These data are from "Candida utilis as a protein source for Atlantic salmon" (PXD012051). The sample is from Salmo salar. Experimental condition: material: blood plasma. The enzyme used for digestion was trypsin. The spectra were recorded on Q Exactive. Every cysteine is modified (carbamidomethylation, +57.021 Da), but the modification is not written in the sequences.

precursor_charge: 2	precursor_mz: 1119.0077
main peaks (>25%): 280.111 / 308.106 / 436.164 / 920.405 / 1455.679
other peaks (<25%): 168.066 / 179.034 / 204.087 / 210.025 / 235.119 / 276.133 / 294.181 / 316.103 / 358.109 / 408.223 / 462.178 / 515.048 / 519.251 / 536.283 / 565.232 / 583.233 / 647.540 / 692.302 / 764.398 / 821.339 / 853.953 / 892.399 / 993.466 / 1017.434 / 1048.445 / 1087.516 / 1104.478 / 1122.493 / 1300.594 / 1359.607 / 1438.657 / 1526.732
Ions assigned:
int(PH) 235.119
int(FQ) 276.133
a2 280.111
y2 294.181
b2 308.106
y3 408.223
b3 436.164
y4-NH3 519.251
y4 536.283
b4-H2O 565.232
b4 583.233
int(PHVEND) 692.302
y6 764.398
y8 993.466
y9-H2O 1104.478
y9 1122.493
y12-NH3 1438.657
y12 1455.679
y13 1526.732
ID: CFQFQAPHVENDEVQNFK
Probability correct: 99%
Mods: only the fixed ones
Elemental formula: C99H141N27O31S
Precursor mass error: +0.0 ppm
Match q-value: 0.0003
Organism: Salmo salar
Measured neutral mass: 2236.001 Da
Order not shown by the fragments: C1-F2, P7-V9, N11-D12, E13-V14, F17-K18